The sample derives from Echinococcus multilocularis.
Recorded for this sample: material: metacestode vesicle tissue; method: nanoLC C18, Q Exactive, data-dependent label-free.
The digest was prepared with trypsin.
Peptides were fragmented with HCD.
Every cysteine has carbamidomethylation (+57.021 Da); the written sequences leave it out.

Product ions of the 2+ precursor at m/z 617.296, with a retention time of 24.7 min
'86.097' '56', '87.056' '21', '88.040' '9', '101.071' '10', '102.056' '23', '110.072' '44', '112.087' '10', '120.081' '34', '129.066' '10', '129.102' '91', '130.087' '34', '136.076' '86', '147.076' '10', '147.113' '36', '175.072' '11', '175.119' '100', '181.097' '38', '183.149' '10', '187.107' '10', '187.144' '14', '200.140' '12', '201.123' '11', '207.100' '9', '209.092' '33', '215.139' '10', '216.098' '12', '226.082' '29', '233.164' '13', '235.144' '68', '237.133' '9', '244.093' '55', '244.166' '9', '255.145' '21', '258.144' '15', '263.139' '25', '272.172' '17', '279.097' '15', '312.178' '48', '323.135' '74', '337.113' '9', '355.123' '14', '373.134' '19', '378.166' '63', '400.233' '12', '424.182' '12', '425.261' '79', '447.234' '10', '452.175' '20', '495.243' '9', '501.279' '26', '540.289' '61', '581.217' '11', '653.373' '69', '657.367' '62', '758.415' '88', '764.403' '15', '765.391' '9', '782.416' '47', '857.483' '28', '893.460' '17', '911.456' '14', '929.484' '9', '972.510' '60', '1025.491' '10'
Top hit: (pyro)-QPNEELDLHR
Certainty: high, 99%
Modified residues: cyclisation to pyroglutamate on the N-terminus
Formula: C52H80N16O19
Intensity explained: 44%
Cleavages seen: 8 of 9
Protein: T complex protein 1 subunit zeta (EmuJ_000140900, A0A077RCZ4)
Observed mass: 1232.577 Da
Residues the ladder does not order: Q1-P2
Assigned peaks:
Imm-L/I: 86.097
Imm-N: 87.056
Imm-D: 88.040
Imm-Q: 101.071
Imm-E: 102.056
Imm-H: 110.072
Imm-R-NH3: 112.087
y1: 175.119
a2: 181.097
b2: 209.092
y2: 312.178
b3: 323.135
int(NEE-H2O): 355.123
int(NEE): 373.134
a4: 424.182
y3: 425.261
b4: 452.175
y4: 540.289
b5: 581.217
y5: 653.373
y6-H2O: 764.403
y6-NH3: 765.391
y6: 782.416
y7: 911.456
y8: 1025.491
Further peaks fit a co-eluting peptide: VYDVTGVTGAPR/2 at m/z 617.83, with b2 263.139, y2 272.172, b3 378.166, y4 400.233, y5 501.279, y7 657.367, y8 758.415, y9 857.483, y10 972.510